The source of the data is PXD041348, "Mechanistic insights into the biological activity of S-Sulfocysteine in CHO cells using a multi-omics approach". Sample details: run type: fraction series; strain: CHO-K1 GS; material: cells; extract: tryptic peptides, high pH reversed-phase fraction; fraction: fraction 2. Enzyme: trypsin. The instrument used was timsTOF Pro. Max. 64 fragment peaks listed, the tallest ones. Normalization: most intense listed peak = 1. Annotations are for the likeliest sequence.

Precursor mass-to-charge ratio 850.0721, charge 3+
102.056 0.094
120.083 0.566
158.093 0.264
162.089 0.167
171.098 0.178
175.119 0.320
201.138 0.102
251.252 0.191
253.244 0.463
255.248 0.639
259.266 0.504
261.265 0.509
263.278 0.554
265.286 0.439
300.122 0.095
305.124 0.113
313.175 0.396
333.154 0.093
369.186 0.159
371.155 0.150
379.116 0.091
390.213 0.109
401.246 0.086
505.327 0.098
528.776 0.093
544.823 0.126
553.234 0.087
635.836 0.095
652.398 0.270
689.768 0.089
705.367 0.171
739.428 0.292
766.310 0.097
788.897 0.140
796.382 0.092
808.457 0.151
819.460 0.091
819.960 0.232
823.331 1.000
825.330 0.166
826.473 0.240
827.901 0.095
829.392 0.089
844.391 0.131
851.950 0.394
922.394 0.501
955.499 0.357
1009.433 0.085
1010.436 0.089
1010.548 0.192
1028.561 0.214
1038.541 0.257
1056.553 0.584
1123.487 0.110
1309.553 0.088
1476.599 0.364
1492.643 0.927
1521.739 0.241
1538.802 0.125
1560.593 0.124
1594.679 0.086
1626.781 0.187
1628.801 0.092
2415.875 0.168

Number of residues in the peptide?
21 residues in total.

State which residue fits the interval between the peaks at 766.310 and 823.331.
gap=57.021; residue=glycine (G); residue mass=57.021

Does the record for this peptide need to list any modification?
Yes, it is modified: a TMTpro tag on the N-terminus and carbamidomethylation on C16.

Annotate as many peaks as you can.
175.12 → y1
390.21 → y3
766.31 → y6
823.33 → y7
922.39 → y8
1009.43 → y9
1123.49 → y10
1492.64 → y14
505.33 → b2
652.40 → b3
739.43 → b4
826.47 → b5
955.50 → b6
1056.55 → b7
1626.78 → b13
158.09 → y1-NH3
553.23 → y10-H2O^2+
808.46 → b5-H2O
1038.54 → b7-H2O
1521.74 → b12-H2O
1028.56 → a7
844.39 → prec-NH3^3+
102.06 → imm. E
120.08 → imm. F
1010.44 → y9 isotope

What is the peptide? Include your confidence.
[+304.2071]-TVFSSETPSGQNSVGC[+57.0215]DTSQR [99%]

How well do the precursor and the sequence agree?
Error +4.4 ppm vs. calculated m/z 850.0683.